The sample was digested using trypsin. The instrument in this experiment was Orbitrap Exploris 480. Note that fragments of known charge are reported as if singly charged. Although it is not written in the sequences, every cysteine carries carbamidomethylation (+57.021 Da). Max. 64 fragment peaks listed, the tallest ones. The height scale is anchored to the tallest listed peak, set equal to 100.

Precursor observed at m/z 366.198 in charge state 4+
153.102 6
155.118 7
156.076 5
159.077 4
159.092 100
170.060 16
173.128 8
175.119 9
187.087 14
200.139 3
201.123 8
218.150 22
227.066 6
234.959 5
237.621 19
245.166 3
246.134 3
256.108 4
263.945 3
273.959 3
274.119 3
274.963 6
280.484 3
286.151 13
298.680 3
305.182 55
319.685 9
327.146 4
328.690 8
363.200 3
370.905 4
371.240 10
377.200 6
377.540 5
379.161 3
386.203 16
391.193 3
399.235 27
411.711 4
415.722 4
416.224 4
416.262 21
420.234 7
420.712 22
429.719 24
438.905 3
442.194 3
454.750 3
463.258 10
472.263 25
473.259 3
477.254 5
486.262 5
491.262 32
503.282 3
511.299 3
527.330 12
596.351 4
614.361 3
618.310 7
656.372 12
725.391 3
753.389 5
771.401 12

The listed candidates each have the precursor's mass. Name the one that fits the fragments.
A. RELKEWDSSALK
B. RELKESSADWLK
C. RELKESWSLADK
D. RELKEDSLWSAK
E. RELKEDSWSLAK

Answer: D
Matched fragment ions of the b and y series: 5 for A, 6 for B, 6 for C, 13 for D and 9 for E.

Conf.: almost certain, 99%
Peaks accounted for: int(SA) (159.077), immonium W (159.092), y2-H2O+ (200.139), y2-NH3+ (201.123), y2+ (218.150), y4-NH3++ (237.621), y4++ (246.134), int(WS-H2O) (256.108), int(WS) (274.119), b2+ (286.151), y3+ (305.182), b5-H2O++ (319.685), b5++ (328.690), a3+ (371.240), b6-H2O++ (377.200), b6++ (386.203), b3+ (399.235), b7-H2O++ (420.712), b7++ (429.719), b8-H2O++ (477.254), b8++ (486.262), y4+ (491.262), b4+ (527.330), b5+ (656.372), b6-H2O+ (753.389), b6+ (771.401)